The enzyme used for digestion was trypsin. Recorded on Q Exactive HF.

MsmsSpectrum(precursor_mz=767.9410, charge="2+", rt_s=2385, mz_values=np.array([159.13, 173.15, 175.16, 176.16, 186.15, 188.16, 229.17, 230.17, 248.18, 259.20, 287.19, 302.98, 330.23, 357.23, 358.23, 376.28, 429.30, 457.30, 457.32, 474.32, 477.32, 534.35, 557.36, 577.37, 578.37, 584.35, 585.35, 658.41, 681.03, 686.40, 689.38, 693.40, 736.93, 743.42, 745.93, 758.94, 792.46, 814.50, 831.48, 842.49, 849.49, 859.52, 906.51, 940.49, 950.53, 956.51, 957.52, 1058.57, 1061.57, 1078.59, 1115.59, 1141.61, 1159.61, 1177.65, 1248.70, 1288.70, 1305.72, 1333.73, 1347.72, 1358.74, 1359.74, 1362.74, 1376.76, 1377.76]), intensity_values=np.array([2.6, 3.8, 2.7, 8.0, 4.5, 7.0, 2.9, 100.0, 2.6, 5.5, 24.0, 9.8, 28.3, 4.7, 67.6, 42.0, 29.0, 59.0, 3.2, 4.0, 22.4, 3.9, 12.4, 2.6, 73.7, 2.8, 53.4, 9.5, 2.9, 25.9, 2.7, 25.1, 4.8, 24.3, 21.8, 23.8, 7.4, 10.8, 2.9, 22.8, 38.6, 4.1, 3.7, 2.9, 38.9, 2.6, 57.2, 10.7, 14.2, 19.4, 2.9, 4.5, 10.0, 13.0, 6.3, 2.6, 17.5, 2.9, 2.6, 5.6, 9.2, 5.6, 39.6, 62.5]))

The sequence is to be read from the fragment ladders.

The neutral mass is 1533.867 Da for the 2+ precursor at m/z 767.9410.

Stepping through the y ions from the C-terminus, beginning from water plus a proton (19.018):
y1 376.28: +357.26 = K(+229.16)
y2 477.32: +101.04 = T
y3 578.37: +101.05 = T
y4 693.40: +115.03 = D
y5 792.46: +99.06 = V
y6 849.49: +57.03 = G
y7 950.53: +101.04 = T
y8 1078.59: +128.06 = Q
y10 1248.70: +170.11 = a gap (could be A + V, or G + L/I, in either order)
Between the last y ion and the whole peptide (MH+): 286.17 = G with the terminal +229.16

b series, read from the N-terminus, beginning at a proton (1.007):
b1 287.19: +286.18 = G with the terminal +229.16
b2 358.23: +71.04 = A
b3 457.30: +99.07 = V
b4 585.35: +128.05 = Q
b5 686.40: +101.05 = T
b6 743.42: +57.02 = G
b7 842.49: +99.07 = V
b8 957.52: +115.03 = D
b9 1058.57: +101.05 = T
b10 1159.61: +101.04 = T
Final b -> MH+ less water: 357.25 = K(+229.16)

matched_peptide = (tmt)-GAVQTGVDTTK(tmt); calculated_mass = 1533.877 Da.

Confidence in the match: 0.99
Fragment assignments: 376.28: y1 | 477.32: y2 | 578.37: y3 | 693.40: y4 | 792.46: y5 | 849.49: y6 | 950.53: y7 | 1078.59: y8 | 1248.70: y10 | 287.19: b1 | 358.23: b2 | 457.30: b3 | 585.35: b4 | 686.40: b5 | 743.42: b6 | 842.49: b7 | 957.52: b8 | 1058.57: b9 | 1159.61: b10 | 831.48: y6-H2O | 1061.57: y8-NH3 | 940.49: b8-NH3 | 1141.61: b10-H2O | 259.20: a1 | 330.23: a2 | 429.30: a3 | 557.36: a4 | 658.41: a5 | 814.50: a7 | 758.94: precursor-H2O++ | 230.17: cleaved tag